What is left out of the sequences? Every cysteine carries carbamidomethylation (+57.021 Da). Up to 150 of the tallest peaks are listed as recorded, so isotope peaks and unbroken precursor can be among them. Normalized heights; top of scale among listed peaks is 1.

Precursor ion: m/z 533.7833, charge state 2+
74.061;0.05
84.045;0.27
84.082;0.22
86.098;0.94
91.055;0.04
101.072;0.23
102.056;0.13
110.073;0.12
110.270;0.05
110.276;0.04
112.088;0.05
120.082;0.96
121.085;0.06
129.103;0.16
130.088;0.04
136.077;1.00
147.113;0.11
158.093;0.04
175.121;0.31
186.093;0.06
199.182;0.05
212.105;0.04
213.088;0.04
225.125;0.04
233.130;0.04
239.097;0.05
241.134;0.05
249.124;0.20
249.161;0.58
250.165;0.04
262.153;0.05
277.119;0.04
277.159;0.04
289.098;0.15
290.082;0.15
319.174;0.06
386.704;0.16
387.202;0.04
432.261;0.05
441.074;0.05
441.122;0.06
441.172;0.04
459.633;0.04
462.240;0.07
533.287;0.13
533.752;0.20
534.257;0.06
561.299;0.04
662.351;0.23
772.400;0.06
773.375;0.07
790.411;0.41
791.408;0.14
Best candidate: YIQTELGSR
Chance of being right: 99%
Modified residues: none; Calculated monoisotopic mass: 1065.5455 Da; Intensity explained: 60%; Cleavages seen: 7 of 8; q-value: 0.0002; Species: Homo sapiens; Order taken from the database: Y1-I2
What each peak is:
| m/z | ion |
|---|---|
| 74.06 | imm T |
| 84.05 | imm E-H2O |
| 86.10 | imm L/I |
| 101.07 | imm Q |
| 102.06 | imm E |
| 112.09 | imm R-NH3 |
| 136.08 | imm Y |
| 158.09 | y1-NH3 |
| 175.12 | y1 |
| 249.16 | a2 |
| 250.17 | a2 isotope |
| 262.15 | y2 |
| 277.16 | b2 |
| 319.17 | y3 |
| 386.70 | y7-H2O^2+ |
| 387.20 | y7-H2O^2+ isotope |
| 432.26 | y4 |
| 561.30 | y5 |
| 662.35 | y6 |
| 772.40 | y7-H2O |
| 773.38 | y7-NH3 |
| 790.41 | y7 |
| 791.41 | y7 isotope |

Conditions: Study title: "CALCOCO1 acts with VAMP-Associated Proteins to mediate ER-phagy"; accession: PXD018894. The specimen is from Homo sapiens. Recorded for this sample: strain: Flp-In T-REx HEK293; material: cell lysate; genotype: stable expression of EGFP-CALCOCO1; treatment: bait: EGFP-CALCOCO1; extract: GFP immunoprecipitate. Cleaved with trypsin. The spectra come from Q Exactive, and fragmentation was by HCD.